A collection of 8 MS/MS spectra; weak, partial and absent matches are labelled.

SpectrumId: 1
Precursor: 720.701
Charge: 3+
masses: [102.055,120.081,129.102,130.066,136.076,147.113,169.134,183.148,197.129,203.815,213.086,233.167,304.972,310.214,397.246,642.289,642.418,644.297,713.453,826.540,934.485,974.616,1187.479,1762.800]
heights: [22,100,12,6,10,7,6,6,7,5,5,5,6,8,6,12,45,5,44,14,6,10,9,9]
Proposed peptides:
  [Gln->pyro-Glu]-QASKEDWETEFLAPVLSVK (strong)
Peak labels:
y1+	147.113
y6+	642.418
y7+	713.453
y8+	826.540
b10+	1187.479
y1-H2O+	129.102
PV-CO internal	169.134
PV internal	197.129
PVL internal	310.214
PVLS internal	397.246
imm E	102.055
imm F	120.081

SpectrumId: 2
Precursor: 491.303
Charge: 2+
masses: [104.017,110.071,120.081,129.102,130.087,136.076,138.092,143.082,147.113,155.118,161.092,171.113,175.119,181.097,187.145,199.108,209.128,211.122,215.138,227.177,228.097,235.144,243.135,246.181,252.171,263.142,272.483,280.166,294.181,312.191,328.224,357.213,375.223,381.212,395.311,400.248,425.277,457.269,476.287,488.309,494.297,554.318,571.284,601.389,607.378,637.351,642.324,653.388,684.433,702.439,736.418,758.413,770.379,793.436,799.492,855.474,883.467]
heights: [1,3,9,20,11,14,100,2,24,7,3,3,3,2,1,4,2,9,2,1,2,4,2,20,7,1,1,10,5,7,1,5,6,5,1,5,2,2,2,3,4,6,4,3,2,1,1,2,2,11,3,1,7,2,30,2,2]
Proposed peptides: no peptide assigned

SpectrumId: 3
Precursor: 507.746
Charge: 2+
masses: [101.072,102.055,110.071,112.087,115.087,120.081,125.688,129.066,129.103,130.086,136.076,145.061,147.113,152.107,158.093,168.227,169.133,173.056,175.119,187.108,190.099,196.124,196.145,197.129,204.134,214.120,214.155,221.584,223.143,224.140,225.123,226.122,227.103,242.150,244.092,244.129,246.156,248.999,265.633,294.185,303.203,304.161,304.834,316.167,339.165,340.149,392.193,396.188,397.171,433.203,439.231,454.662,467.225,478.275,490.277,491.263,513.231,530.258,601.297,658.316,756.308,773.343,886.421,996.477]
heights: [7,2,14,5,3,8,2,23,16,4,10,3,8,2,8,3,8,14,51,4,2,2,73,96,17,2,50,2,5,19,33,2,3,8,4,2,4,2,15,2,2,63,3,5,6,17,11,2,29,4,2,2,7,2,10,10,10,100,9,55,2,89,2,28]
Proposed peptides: not identified

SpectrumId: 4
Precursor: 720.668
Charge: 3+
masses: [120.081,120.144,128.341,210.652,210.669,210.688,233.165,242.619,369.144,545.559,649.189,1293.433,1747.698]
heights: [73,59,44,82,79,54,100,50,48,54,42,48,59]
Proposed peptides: unassigned

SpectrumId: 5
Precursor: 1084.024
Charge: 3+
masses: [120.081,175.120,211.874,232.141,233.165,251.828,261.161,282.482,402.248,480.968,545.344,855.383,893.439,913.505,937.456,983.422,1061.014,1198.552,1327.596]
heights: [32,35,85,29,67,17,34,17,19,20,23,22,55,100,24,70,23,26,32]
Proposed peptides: no reliable match

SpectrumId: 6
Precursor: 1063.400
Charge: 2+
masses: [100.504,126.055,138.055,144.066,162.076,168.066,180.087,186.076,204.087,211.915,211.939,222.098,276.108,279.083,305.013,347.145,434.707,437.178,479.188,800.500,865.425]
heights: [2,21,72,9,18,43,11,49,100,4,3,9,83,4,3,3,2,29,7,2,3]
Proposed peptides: unidentified

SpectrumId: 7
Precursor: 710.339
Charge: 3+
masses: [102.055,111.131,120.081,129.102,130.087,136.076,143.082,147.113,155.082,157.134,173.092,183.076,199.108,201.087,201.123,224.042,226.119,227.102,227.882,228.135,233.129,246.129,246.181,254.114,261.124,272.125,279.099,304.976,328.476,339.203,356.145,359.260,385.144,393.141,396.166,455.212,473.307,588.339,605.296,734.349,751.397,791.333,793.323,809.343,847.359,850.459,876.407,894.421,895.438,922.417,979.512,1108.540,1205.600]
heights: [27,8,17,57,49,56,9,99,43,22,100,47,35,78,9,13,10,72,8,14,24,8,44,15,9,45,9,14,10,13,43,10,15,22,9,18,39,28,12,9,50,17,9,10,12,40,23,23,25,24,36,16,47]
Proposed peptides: no confident match

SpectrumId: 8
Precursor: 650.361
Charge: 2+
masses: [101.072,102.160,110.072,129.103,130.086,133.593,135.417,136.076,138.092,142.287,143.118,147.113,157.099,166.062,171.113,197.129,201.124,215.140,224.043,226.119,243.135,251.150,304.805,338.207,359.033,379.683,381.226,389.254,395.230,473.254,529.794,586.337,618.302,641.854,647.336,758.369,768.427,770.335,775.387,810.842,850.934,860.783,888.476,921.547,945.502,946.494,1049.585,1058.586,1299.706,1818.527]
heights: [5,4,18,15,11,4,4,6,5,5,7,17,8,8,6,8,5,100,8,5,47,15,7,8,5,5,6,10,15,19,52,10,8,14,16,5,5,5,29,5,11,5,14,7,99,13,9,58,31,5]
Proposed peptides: no confident match

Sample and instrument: Origin (species): Bacillus subtilis subsp. subtilis str. 168. Protein digestion was performed with trypsin. Tandem mass spectra were obtained on Q Exactive.